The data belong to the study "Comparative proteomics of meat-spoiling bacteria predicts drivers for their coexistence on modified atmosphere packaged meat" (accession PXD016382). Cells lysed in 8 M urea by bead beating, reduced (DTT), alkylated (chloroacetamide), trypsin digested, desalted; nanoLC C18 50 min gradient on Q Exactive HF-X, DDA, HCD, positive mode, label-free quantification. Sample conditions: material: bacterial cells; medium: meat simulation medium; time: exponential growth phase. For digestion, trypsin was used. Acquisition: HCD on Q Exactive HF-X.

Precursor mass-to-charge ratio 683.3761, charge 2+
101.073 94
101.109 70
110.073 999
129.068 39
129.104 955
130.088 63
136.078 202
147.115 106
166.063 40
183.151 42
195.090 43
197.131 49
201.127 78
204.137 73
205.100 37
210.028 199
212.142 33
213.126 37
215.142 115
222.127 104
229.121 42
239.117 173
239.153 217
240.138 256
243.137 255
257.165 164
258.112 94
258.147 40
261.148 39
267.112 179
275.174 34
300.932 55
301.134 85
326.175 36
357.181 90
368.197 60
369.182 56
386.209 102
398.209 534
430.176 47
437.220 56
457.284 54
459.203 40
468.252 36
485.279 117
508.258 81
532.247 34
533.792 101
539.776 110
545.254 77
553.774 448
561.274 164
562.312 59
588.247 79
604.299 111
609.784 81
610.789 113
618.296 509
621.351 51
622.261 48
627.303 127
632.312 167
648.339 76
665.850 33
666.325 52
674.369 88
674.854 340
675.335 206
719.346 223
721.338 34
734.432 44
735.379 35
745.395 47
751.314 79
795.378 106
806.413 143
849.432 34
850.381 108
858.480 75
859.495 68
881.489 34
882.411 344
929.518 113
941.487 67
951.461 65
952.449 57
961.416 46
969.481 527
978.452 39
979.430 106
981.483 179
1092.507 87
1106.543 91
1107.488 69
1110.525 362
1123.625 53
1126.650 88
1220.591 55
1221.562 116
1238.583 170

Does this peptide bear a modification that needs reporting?
None to report.

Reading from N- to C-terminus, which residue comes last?
K = lysine.

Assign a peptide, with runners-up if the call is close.
GEIHALLGENGAGK
Conf.: 90%
Could also be: n/a

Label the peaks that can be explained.
- imm K, 101.109
- imm H, 110.073
- y1-H2O, 129.104
- y1-NH3, 130.088
- y1, 147.115
- y2, 204.137
- y3-NH3, 258.147
- y3, 275.174
- b4, 437.220
- b5, 508.258
- y11^2, 533.792
- y7, 632.312
- parent-H2O^2, 674.369
- parent-NH3^2, 674.854
- b7, 734.432
- y8, 745.395
- y9, 858.480
- y10, 929.518
Another precursor seems to contribute: KQEVYSAYHEL, charge 2, m/z 683.85; its peaks: b2 257.165, y2 261.148, b3 386.209, y3 398.209, b4 485.279, y4 561.274, y6 719.346, b6 735.379, b7 806.413, y7 882.411, b8 969.481, y8 981.483, b9 1106.543, y9 1110.525, y10 1238.583